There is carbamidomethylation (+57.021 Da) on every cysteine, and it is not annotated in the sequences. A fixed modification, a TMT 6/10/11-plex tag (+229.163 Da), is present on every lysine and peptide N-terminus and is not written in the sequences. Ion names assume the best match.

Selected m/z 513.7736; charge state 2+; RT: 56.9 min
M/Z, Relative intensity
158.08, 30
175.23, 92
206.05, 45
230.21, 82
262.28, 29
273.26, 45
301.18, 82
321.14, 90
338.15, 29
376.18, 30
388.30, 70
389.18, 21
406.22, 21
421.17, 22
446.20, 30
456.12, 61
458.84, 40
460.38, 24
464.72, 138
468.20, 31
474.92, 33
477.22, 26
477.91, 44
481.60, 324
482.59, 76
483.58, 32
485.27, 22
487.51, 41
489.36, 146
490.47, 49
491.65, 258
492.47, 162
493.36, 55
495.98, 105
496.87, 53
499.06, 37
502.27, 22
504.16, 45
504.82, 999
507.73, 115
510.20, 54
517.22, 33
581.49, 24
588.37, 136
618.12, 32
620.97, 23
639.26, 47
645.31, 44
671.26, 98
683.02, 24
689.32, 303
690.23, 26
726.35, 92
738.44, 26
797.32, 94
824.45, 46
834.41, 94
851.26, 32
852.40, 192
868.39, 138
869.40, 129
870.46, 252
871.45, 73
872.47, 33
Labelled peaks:
- y1-NH3, 158.08
- y1, 175.23
- a1, 273.26
- b1, 301.18
- y2-NH3, 321.14
- y2, 338.15
- b2, 388.30
- b2 M+1, 389.18
- a3, 489.36
- prec-H2O²⁺, 504.82
- y4, 510.20
- b3, 517.22
- b4, 588.37
- y5, 639.26
- b5, 689.32
- b5 M+1, 690.23
- y6, 726.35
- a6, 824.45
- b6-H2O, 834.41
- b6, 852.40
Hits: {"ASEATYR": "95%"}
Molecular formula: C41[13C]4H72N11[15N]O15; Mass error: -1.8 ppm; Bonds covered: 6 of 6; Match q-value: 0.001; Order taken from the database: none

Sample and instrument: Material from Rattus norvegicus was analysed. The sample: strain: Han Wistar (RjHan:WI); time: 12 weeks on diet; diet: CDAA and CSAA animals mixed in one TMT plex. Protein cleavage by trypsin. The fragmentation method was CID, and the measurements were made on Orbitrap Fusion Lumos. Fragment masses are of low resolution, good to about 0.5 m/z.